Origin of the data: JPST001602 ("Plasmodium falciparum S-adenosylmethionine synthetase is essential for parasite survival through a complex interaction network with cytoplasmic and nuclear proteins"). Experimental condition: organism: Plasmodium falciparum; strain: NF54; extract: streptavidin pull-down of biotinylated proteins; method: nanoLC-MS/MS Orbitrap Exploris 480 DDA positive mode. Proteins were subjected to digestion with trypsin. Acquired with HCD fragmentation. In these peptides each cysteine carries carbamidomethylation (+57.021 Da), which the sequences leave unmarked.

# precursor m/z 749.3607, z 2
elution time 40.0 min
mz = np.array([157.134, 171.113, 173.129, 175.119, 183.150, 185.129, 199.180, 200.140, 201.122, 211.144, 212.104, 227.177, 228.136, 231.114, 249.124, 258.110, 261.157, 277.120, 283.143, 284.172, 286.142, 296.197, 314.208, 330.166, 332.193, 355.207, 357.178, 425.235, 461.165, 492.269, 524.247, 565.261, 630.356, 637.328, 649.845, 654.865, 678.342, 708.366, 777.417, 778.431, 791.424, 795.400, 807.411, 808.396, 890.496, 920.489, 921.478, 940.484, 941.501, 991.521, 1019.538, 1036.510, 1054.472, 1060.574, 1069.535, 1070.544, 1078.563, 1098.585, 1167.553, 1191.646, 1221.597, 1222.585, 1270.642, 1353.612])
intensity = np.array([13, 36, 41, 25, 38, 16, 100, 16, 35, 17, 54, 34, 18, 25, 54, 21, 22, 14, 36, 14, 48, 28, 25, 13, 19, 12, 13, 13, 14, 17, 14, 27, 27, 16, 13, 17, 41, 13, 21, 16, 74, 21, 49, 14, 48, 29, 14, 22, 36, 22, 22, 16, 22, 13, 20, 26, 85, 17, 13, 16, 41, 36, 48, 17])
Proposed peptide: EFSDEVLLQMMR
Estimated probability: 99%
Calculated monoisotopic mass: 1496.7003 Da
Precursor error: +4.3 ppm
Intensity explained: 20%
Neutral mass: 1496.707 Da
Residues the ladder does not order: E1-F2, S3-D4, Q9-M11
Ion assignments:
- 175.119: y1
- 249.124: a2
- 277.120: b2
- 461.165: b4-18
- 565.261: y4
- 678.342: y5
- 791.424: y6
- 890.496: y7
- 1019.538: y8
- 1221.597: y10
Probably co-isolated: VADALTNAVAHVDDMPNALSALSDLHAHK/4 at m/z 749.88, with b2 171.113, y2 284.172, b3 286.142, y3 355.207, b4 357.178, y4 492.269, y7 807.411, y8 920.489, y10 1078.563, y11 1191.646